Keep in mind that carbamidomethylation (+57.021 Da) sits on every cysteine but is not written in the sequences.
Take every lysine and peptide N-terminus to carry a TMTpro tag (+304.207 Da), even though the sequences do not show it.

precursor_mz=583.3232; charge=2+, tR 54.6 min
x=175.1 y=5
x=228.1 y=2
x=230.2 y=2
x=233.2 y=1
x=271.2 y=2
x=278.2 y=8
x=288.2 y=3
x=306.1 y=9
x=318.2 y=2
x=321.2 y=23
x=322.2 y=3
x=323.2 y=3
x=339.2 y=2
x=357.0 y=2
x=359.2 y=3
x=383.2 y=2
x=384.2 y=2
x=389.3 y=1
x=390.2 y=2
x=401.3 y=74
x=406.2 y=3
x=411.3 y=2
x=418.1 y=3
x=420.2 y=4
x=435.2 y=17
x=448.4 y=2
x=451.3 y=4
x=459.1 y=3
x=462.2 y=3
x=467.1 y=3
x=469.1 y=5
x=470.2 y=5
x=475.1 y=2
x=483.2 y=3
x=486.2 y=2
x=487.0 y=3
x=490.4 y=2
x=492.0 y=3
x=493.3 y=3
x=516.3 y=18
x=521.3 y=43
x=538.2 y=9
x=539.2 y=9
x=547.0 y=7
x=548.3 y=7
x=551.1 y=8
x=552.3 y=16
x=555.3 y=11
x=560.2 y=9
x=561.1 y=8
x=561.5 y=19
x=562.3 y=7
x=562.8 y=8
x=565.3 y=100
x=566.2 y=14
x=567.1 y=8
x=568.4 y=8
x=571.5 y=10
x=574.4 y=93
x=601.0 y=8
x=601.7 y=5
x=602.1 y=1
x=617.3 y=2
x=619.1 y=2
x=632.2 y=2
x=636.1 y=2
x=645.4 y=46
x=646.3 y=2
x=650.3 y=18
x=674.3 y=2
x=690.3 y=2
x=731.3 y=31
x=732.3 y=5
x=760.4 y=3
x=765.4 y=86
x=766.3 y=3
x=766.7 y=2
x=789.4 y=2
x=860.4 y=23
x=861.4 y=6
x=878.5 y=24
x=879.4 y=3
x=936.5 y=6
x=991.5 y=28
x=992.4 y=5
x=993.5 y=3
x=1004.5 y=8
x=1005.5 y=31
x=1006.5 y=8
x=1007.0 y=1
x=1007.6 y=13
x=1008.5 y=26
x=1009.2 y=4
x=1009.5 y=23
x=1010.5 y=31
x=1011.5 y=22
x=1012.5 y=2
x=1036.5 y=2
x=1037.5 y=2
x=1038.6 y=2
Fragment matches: y1 175.1, y2-NH3 271.2, y2 288.2, y5^2 323.2, y3 401.3, b1 406.2, a2 493.3, y4 516.3, b2 521.3, parent-H2O^2 574.4, y5 645.4, y5+i 646.3, b3 650.3, y6 760.4, b4 765.4, b4+i 766.3, b5-H2O 860.4, b5-H2O+i 861.4, b5 878.5, b5+i 879.4, b6 991.5, b6+i 992.4
Possible sequences: {"TDEDLIR": "99%"}
Elemental formula: C43[13C]7H85N11[15N]2O18; Theoretical neutral mass: 1164.6311 Da; Precursor mass error: +0.6 ppm; Protein's organism: Streptomyces formicae; Neutral mass: 1164.632 Da

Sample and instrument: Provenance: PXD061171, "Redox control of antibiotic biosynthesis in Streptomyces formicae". Sample species: Streptomyces formicae. Proteolysis was carried out with trypsin. Spectra from Orbitrap Eclipse, fragmentation method CID. Expect fragment mass errors of up to 0.5 m/z.